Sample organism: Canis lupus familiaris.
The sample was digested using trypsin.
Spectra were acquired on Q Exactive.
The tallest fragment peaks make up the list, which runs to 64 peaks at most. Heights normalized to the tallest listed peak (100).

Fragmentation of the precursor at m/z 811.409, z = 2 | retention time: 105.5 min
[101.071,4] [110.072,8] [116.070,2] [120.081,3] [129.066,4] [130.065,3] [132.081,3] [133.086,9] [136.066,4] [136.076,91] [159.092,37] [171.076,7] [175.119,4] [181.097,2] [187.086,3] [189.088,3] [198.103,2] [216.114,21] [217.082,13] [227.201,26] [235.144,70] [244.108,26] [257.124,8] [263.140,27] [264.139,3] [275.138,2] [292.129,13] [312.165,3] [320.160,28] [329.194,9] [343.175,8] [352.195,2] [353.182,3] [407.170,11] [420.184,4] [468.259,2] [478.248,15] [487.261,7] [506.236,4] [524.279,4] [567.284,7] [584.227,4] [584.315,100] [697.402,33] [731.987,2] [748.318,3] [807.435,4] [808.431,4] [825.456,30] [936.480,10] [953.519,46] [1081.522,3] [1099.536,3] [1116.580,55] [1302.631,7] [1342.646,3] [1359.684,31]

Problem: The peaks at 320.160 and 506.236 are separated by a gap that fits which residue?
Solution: They sit 186.076 apart, and that matches tryptophan (W) (residue mass 186.079).

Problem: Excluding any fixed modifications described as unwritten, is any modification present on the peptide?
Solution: No reportable modification.

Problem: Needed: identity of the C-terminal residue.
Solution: Arginine, R.

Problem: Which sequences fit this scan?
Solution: YVGWYQQLPGTGPR (prob. 0.99)

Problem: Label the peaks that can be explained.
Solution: imm(Q) (101.071), imm(Y) (136.076), imm(W) (159.092), y(1) (175.119), int(GW-28) (216.114), a(2) (235.144), int(GW) (244.108), int(QQ) (257.124), b(2) (263.140), int(YQ) (292.129), y(3)-17 (312.165), b(3) (320.160), y(3) (329.194), int(VGW) (343.175), int(GWY) (407.170), y(9)-18^2 (468.259), a(4) (478.248), y(5) (487.261), b(4) (506.236), y(6)-17 (567.284), y(6) (584.315), y(7) (697.402), y(8)-17 (808.431), y(8) (825.456), y(9)-17 (936.480), y(9) (953.519), y(10) (1116.580), y(12)-17 (1342.646), y(12) (1359.684)

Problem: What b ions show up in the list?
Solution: b2, b3 and b4.

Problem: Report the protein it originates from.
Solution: Ig-like domain-containing protein (A0A8C0TTF0), residues 52 to 65; number of other genes with the same peptide: 20.

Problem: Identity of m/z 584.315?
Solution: m/z 584.315 corresponds to y(6), i.e. the last 6 residues (PGTGPR), charge 1+.

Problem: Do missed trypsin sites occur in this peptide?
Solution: None were missed.